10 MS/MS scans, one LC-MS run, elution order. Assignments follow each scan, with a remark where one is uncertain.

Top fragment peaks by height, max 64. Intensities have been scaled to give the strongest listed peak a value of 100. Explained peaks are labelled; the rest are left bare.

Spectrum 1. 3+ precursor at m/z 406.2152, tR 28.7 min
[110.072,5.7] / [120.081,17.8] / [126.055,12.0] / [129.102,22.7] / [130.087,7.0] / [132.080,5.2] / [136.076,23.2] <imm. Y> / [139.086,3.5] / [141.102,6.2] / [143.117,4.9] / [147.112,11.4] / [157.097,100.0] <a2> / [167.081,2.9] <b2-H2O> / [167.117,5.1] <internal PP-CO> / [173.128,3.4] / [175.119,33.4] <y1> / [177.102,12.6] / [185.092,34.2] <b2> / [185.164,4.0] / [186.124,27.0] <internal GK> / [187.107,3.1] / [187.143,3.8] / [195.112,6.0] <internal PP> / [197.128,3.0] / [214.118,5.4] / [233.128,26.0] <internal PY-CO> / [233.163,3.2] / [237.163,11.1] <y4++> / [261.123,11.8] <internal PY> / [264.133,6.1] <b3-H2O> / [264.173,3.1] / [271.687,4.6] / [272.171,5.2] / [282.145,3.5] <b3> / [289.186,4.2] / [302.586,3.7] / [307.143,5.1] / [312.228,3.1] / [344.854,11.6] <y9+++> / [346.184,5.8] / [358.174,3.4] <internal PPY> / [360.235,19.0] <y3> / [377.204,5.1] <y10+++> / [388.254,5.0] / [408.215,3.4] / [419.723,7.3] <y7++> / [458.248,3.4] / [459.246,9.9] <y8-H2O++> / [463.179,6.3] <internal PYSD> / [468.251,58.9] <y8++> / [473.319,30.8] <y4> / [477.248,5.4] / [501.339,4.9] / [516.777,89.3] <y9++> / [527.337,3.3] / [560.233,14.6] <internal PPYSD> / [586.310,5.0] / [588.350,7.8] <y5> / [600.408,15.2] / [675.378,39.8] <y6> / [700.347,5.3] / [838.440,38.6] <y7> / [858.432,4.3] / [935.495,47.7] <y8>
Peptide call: SPPPYSDLGKR
Conf.: near certain, 99%
Next best: none
Elemental formula: C54H85N15O17 | Calculated monoisotopic mass: 1215.6248 Da | Bonds covered: 9 of 10 | From protein: Voltage-dependent anion-selective channel (GEV33_012899, A0A8J6H801) | Order not fixed by the main ion series: G9-K10

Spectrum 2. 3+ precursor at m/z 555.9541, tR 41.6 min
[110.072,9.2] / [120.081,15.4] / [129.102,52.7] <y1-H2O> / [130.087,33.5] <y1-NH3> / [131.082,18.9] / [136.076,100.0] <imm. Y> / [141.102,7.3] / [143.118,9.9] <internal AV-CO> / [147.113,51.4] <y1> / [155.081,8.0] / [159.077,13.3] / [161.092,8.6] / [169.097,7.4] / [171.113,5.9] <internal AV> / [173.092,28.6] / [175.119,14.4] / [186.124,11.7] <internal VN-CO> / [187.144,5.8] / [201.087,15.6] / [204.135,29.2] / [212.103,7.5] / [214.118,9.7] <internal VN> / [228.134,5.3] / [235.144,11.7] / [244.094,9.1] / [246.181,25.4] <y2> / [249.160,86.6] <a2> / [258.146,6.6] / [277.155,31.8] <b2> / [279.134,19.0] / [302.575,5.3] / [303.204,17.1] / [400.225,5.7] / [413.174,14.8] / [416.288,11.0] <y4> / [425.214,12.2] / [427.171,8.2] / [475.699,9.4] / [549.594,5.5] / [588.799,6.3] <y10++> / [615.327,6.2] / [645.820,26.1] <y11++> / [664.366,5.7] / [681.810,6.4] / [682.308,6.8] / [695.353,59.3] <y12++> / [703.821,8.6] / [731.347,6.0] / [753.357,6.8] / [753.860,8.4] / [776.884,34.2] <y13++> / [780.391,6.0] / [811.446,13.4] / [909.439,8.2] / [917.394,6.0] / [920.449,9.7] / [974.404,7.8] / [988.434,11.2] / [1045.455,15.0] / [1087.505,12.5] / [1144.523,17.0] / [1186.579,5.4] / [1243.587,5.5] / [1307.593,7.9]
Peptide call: IYVNSDRE[Carbamidomethyl]TDAVVK
Conf.: long shot, 25%
Next best: IYVNSD[Carbamidomethyl]RETDAVVK (long shot, 25%); IYVNSDRETD[Carbamidomethyl]AVVK (long shot, 20%); something else (long shot, 30%)

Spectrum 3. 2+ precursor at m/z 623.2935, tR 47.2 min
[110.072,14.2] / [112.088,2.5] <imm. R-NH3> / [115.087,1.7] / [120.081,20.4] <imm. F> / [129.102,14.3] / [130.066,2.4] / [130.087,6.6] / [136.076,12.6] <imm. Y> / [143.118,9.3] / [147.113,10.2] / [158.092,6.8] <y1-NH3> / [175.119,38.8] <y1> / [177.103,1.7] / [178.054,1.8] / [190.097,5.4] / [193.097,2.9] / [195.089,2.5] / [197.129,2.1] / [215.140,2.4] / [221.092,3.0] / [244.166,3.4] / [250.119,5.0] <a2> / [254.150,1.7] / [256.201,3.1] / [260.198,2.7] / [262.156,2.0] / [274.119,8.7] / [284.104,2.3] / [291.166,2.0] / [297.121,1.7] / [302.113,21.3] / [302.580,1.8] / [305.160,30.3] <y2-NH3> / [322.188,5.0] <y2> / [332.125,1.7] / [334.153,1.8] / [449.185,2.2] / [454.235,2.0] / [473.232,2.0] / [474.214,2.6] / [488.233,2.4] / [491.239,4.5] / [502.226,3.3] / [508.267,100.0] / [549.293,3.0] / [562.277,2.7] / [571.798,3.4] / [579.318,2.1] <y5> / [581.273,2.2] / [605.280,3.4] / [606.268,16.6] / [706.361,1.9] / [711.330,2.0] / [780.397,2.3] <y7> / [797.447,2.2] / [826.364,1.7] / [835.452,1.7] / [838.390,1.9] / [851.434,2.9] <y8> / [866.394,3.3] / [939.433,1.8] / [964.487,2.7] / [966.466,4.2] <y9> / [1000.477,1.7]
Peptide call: NYDASNSAVFR isolated at M+2
Conf.: near certain, 99%
Next best: none
Elemental formula: C53H78N16O19 | Calculated monoisotopic mass: 1242.5629 Da | Bonds covered: 6 of 10 | From protein: LIM zinc-binding domain-containing protein (GEV33_005119, A0A8J6LFU2) | Order not fixed by the main ion series: N1-Y2, S5-N6, S7-V9

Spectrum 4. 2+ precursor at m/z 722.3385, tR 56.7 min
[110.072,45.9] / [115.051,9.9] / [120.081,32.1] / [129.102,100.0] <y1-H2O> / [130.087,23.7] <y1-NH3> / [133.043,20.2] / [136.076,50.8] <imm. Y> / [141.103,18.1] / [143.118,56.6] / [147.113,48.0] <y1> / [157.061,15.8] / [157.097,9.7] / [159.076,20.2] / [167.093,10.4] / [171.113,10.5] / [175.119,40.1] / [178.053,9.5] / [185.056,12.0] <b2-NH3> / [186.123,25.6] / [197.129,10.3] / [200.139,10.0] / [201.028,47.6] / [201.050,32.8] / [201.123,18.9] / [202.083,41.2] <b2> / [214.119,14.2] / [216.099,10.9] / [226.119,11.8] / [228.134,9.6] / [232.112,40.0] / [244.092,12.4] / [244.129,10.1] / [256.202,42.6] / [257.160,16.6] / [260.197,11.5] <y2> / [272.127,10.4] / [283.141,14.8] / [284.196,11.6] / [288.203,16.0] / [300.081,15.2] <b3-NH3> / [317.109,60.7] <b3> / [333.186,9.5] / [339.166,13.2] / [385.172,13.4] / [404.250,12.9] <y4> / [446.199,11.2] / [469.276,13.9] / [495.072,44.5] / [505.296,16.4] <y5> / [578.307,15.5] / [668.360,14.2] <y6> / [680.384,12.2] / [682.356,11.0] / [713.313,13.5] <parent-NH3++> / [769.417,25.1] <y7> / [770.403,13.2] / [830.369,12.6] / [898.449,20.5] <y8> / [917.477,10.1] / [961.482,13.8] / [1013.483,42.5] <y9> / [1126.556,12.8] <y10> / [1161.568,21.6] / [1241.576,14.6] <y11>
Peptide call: SNDLDETYTGSLK isolated at M+1
Conf.: near certain, 99%
Next best: none
Elemental formula: C60H95N15O26 | Calculated monoisotopic mass: 1441.6573 Da | Bonds covered: 10 of 12 | From protein: Uncharacterized protein (GEV33_011415, A0A8J6HBV1) | Order not fixed by the main ion series: S1-N2, G10-S11

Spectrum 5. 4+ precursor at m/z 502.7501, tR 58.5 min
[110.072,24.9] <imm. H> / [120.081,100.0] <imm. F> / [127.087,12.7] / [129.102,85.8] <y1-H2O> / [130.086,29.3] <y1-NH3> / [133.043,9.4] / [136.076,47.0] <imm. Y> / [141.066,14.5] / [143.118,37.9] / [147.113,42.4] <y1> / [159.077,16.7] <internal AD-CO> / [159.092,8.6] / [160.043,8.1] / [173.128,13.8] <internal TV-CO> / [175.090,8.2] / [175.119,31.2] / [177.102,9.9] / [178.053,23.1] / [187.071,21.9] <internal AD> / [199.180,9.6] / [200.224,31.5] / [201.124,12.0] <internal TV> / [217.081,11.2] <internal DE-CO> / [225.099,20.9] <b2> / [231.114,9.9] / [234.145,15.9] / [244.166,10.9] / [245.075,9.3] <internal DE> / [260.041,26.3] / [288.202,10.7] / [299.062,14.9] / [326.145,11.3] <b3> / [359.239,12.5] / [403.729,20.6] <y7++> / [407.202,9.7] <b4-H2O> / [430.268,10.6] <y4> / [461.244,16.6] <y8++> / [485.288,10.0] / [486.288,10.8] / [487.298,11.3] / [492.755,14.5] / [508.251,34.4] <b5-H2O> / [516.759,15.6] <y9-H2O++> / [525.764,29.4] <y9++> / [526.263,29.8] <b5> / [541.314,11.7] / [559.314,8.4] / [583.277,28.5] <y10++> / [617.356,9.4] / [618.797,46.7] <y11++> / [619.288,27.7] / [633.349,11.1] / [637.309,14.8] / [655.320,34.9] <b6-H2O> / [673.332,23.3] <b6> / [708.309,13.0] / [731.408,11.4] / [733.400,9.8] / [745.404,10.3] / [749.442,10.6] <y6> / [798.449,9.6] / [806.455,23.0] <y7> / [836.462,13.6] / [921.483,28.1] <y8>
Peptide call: SHTVTFVADEN[Deamidated]GYRPSVK
Conf.: near certain, 99%
Next best: none
Elemental formula: C88H134N24O30 | Calculated monoisotopic mass: 2006.9698 Da | Bonds covered: 12 of 17 | From protein: Uncharacterized protein (GEV33_010524, A0A8J6HDV0) | Order not fixed by the main ion series: S1-H2, V4-T5, Y13-R14, P15-V17

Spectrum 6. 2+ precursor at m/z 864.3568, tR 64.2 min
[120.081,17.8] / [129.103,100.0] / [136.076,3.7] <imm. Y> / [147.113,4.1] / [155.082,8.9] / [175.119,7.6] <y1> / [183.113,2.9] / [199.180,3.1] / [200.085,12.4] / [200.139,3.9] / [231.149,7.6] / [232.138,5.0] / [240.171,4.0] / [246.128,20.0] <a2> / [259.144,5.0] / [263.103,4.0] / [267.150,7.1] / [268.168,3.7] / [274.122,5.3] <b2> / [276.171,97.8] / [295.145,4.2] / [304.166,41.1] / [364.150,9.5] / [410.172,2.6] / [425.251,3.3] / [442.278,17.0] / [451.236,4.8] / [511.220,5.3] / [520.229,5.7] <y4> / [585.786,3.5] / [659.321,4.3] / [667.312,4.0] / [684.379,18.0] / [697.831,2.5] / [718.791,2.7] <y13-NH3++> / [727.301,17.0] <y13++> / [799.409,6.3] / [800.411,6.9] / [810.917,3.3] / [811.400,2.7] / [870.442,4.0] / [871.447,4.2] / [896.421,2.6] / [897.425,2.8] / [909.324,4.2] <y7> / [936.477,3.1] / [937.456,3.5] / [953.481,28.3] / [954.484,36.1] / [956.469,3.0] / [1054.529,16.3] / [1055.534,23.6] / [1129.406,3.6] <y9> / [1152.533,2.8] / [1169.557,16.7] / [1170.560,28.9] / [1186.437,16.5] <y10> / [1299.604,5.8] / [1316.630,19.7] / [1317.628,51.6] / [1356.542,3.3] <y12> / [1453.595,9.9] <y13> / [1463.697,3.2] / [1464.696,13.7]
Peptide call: C[Carbamidomethyl]LPGIGGYNC[Carbamidomethyl]DNC[Carbamidomethyl]AR isolated at M+1
Conf.: likely, 75%
Next best: something else (long shot, 25%)

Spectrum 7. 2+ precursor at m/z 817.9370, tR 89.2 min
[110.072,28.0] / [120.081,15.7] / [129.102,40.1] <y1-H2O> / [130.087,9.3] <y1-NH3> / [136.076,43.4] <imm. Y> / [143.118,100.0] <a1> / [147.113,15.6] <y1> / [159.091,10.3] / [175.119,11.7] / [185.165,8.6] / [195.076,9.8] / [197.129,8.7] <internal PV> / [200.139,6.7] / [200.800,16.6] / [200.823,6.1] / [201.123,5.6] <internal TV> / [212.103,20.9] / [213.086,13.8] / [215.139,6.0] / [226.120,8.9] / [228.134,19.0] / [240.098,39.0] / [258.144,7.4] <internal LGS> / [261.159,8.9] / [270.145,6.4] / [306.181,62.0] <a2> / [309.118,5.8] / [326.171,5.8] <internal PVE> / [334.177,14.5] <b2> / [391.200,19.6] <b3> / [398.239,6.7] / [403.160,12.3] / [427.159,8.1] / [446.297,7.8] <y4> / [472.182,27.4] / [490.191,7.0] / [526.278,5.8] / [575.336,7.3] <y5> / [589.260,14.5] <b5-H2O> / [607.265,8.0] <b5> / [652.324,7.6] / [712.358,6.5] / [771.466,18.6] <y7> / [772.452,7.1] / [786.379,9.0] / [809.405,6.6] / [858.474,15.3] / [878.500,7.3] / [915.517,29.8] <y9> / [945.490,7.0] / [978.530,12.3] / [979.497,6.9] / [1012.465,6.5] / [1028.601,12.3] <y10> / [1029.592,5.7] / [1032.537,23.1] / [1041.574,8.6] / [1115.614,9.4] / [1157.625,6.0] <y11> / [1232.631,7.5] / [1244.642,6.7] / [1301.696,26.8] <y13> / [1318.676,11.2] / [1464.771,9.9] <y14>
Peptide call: [Carbamidomethyl]-IYGSELGSPVETVVK
Conf.: very likely, 85%
Next best: something else (long shot, 15%)
Elemental formula: C73H119N17O25 | Calculated monoisotopic mass: 1633.8563 Da | Bonds covered: 10 of 14 | From protein: Apolipophorin (GEV33_014302, A0A8J6LD42) | Order not fixed by the main ion series: G7-S8, P9-V10, T12-V14

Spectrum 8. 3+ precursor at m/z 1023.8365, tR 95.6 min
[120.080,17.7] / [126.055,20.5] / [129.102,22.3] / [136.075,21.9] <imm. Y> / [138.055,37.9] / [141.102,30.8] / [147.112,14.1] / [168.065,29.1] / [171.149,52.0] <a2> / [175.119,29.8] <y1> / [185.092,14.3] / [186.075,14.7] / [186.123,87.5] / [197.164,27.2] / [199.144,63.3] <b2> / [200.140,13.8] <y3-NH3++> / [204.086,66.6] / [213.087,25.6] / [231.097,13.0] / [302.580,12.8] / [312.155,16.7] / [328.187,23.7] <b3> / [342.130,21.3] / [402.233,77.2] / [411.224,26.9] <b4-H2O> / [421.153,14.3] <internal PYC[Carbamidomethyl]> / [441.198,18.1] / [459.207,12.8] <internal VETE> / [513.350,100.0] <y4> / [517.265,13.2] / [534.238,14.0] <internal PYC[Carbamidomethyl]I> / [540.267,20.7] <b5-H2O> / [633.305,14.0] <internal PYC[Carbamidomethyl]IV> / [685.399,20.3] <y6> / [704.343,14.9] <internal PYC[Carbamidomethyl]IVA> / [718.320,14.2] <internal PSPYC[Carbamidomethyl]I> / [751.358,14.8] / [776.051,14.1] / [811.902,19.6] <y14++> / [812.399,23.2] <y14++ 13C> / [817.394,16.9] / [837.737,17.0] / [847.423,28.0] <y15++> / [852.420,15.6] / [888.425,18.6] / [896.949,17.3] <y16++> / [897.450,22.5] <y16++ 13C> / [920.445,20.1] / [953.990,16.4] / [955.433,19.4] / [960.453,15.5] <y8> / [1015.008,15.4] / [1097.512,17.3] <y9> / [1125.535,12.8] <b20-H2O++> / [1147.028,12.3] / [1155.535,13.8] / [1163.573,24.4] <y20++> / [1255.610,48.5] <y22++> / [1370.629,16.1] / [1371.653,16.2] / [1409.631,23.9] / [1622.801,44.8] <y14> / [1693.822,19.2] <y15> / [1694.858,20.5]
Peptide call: VVETEPSPYC[Carbamidomethyl]IVAPDTVIHC[Carbamidomethyl]DGDPIKR isolated at M+2
Conf.: very likely, 90%
Next best: none
Elemental formula: C133H211N35O44S2 | Calculated monoisotopic mass: 3066.4791 Da | Bonds covered: 12 of 26 | From protein: vesicle-fusing ATPase (GEV33_014210, A0A8J6L4Z2) | Order not fixed by the main ion series: T4-E5, P6-S7, P8-I11, P14-I18, C20-D21, G22-D23, P24-K26

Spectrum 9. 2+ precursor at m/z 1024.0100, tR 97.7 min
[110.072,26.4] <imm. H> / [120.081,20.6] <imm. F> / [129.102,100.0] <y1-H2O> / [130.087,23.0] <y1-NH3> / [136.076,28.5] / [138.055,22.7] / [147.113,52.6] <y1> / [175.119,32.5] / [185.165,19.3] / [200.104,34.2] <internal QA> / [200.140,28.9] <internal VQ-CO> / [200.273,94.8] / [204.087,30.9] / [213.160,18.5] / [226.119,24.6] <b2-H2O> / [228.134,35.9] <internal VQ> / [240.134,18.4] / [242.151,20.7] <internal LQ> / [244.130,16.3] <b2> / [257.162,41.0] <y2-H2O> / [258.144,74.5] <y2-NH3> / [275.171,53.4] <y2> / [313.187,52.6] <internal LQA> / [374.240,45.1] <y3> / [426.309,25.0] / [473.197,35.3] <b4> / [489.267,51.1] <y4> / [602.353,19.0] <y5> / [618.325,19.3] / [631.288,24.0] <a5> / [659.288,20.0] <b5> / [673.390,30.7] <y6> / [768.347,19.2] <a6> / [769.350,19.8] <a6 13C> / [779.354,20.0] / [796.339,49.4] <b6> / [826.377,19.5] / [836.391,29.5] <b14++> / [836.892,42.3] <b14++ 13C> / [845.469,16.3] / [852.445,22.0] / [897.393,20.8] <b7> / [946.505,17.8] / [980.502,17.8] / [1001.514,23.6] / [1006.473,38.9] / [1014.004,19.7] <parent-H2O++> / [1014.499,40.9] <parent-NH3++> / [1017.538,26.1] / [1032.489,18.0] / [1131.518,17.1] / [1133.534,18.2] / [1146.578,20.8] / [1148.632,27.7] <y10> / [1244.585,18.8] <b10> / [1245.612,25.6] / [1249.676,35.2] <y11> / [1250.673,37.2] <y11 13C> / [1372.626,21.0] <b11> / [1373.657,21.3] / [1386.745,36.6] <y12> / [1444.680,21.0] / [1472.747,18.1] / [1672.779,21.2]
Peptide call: DKNDWHTSFLQALDVQK isolated at M+2
Conf.: near certain, 99%
Next best: none
Elemental formula: C91H137N25O29 | Calculated monoisotopic mass: 2044.0014 Da | Bonds covered: 12 of 16 | From protein: Paramyosin (GEV33_012666, A0A8J6L7Z8) | Order not fixed by the main ion series: D1-K2, N3-D4, S8-L10

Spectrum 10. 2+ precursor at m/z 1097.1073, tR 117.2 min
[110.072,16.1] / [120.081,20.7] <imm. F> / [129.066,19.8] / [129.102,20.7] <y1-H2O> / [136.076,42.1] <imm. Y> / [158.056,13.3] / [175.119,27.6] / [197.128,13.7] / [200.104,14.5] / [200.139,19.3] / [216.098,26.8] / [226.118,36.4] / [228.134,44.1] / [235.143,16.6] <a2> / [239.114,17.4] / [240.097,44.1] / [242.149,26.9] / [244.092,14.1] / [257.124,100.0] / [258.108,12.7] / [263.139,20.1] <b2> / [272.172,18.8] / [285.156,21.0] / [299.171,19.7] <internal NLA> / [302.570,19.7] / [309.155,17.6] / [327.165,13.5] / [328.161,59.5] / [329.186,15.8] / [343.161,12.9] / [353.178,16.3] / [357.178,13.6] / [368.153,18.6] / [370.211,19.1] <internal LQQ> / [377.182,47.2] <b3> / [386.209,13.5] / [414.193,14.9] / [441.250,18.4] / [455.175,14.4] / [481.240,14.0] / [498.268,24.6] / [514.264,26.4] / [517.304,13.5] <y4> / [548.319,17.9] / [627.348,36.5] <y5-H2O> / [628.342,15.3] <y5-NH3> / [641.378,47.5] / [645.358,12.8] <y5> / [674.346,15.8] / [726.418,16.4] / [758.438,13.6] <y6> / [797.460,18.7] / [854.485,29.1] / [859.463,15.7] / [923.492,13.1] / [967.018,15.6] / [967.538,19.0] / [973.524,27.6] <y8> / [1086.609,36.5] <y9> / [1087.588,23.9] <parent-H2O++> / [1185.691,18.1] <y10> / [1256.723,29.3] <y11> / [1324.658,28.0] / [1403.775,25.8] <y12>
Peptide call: YVNLADLFAVINTLQQLEK isolated at M+1
Conf.: near certain, 99%
Next best: none
Elemental formula: C101H162N24O30 | Calculated monoisotopic mass: 2191.1889 Da | Bonds covered: 10 of 18 | From protein: Inositol hexakisphosphate and diphosphoinositol-pentakisphosphate kinase (GEV33_011732, A0A8J6L4A7) | Order not fixed by the main ion series: Y1-V2, L4-L7, N12-T13, Q16-K19

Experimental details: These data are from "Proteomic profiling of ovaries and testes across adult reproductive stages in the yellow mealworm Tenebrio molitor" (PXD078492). The sample material stems from Tenebrio molitor. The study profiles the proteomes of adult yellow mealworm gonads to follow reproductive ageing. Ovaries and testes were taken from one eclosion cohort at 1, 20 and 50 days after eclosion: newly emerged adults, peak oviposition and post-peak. Gonad proteins digested to peptides; EASY-nLC 1200 with C18 trap and 15 cm analytical column, 120-min gradient, Q Exactive HF, data-dependent acquisition. The sample: material: ovary; time: 1 days post-eclosion. Digestion of the proteins employed trypsin. Acquisition details: instrument Q Exactive HF, fragmentation HCD.